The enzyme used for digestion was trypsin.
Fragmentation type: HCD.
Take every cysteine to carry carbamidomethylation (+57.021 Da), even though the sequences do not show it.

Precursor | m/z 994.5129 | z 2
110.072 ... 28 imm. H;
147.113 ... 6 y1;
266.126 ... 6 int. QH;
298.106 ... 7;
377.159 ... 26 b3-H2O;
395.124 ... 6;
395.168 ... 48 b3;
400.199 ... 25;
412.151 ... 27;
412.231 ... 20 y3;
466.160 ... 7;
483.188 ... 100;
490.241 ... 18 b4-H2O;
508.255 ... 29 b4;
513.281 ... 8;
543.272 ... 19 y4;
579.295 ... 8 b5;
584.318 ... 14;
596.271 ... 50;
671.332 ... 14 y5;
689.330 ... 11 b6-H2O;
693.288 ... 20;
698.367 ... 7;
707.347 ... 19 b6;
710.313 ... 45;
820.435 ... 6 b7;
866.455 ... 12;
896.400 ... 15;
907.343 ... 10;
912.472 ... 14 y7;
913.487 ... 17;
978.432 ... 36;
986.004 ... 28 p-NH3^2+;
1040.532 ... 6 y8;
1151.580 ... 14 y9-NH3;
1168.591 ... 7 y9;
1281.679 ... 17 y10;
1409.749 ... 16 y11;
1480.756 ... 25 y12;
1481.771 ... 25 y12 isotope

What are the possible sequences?
EQHLAQLQQLQQMHQK [confident, 99%]